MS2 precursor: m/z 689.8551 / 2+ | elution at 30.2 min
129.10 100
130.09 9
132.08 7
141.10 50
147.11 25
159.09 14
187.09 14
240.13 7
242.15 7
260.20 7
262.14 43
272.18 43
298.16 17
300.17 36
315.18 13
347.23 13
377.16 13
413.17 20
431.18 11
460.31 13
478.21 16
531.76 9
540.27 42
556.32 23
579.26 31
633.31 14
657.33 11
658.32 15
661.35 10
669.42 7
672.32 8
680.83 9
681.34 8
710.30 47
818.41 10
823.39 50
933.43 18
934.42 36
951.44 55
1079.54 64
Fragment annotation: y1+ = 147.11, y2+ = 262.14, y3+ = 377.16, y4+ = 478.21, y5+ = 579.26, y6+ = 710.30, y7+ = 823.39, y8+ = 951.44, y9+ = 1079.54, y9++ = 540.27, y10++ = 633.31, b2+ = 300.17, b4+ = 556.32, y1-H2O+ = 129.10, y1-NH3+ = 130.09, y8-H2O+ = 933.43, y8-NH3+ = 934.42, y9-NH3++ = 531.76, a2+ = 272.18, prec-NH3++ = 681.34, internal QI = 242.15, internal WK = 315.18, Imm-W = 159.09
Candidate: LWKQIMTTDDK
Confidence: firm, 99%
Modifications: none
Elemental formula: C61H99N15O19S
Mass error: -0.4 ppm
Intensity explained: 76%
Bonds covered: 10 of 10
Measured neutral mass: 1377.696 Da

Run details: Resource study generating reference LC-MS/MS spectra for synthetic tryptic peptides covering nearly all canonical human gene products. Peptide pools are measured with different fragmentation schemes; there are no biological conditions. MS2 fragmentation method: HCD. No biological sample was used; the peptides were synthesised.